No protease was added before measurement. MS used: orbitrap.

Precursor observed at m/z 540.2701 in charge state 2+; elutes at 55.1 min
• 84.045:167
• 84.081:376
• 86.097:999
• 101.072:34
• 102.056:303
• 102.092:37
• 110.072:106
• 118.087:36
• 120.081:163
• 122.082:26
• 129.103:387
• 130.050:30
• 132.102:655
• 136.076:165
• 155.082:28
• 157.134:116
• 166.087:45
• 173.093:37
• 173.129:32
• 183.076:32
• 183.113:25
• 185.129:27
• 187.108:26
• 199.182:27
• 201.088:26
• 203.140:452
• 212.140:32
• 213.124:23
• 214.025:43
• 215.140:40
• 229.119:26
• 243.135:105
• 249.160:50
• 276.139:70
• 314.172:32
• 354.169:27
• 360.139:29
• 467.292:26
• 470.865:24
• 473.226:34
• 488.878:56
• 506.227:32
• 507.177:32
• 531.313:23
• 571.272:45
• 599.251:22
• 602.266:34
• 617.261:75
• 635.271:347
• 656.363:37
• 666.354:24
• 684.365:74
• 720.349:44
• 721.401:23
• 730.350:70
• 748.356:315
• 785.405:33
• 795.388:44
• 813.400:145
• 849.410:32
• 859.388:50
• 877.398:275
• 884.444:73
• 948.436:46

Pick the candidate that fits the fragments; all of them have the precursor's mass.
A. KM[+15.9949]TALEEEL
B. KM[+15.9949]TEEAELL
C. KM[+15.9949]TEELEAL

Answer: C, KM[+15.9949]TEELEAL.

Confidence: 99%
What each peak is: 132.102 [y1], 203.140 [y2], 276.139 [b2], 506.227 [b4], 635.271 [b5], 748.356 [b6], 877.398 [b7], 948.436 [b8], 185.129 [y2-H2O], 314.172 [y3-H2O], 212.140 [b2-CH4SO], 571.272 [b5-CH4SO], 617.261 [b5-H2O], 730.350 [b6-H2O], 813.400 [b7-CH4SO], 859.388 [b7-H2O], 884.444 [b8-CH4SO], 849.410 [a7], 173.093 [internal EA-CO], 183.076 [internal EA-H2O], 201.088 [internal EA], 215.140 [internal EL-CO], 243.135 [internal EL], 360.139 [internal TEE], 473.226 [internal TEEL], 507.177 [internal M[+15.9949]TEE], 84.045 [immonium E-H2O], 84.081 [immonium K-NH3], 86.097 [immonium L/I], 102.056 [immonium E]